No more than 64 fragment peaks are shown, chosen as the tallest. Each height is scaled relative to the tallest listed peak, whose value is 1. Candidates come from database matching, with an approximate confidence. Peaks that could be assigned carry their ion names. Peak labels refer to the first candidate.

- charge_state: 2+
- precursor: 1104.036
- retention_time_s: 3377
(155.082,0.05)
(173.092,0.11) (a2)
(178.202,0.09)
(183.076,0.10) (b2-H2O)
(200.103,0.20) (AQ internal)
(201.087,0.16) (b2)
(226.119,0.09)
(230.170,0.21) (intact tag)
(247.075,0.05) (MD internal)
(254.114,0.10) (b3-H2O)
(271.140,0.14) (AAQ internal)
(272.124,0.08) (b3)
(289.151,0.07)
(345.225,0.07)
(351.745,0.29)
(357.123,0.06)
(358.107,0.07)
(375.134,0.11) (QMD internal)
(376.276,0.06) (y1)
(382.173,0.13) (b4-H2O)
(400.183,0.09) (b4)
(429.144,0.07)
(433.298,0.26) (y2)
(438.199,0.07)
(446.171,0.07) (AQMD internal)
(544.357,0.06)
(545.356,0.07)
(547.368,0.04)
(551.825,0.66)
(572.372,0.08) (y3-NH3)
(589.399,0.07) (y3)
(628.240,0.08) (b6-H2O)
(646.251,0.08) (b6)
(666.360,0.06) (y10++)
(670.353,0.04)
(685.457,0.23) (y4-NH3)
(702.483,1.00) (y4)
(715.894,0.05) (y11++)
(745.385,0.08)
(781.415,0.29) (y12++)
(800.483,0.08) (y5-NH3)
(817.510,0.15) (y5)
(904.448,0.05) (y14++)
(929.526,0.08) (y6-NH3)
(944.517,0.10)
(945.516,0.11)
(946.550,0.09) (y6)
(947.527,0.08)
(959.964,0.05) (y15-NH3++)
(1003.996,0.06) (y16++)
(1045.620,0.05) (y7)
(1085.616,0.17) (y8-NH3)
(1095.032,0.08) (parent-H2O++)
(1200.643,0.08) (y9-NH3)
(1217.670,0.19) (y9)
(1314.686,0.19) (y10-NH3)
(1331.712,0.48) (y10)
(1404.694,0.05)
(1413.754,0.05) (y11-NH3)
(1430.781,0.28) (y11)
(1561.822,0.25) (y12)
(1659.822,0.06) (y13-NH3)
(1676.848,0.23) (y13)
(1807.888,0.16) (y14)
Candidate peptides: {"EAAQMDMVNDGVEDLRGK[TMT6plex]": 0.99}
Modifications: a TMT 6/10/11-plex tag on K18 | Molecular formula: C87[13C]4H152N25[15N]O33S2 | Bonds covered: 15 of 17 | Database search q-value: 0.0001 | Protein match: Glutathione S-transferase P 1 (Gstp1, P19157) | Protein positions: 86-103 | Taxon: Mus musculus | Order not fixed by the main ion series: E1-A2, D10-G11

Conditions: The biological material was derived from Mus musculus. Experimental condition: run type: fraction series; material: liver; genotype: Hlcs floxed; time: 24 h fasted; tmt mix: eGFP-injected control and iCre-injected Hlcs liver knockout; fraction: 5. Digestion was done with trypsin. The instrument in this experiment was Orbitrap Fusion Lumos; ions were fragmented by HCD.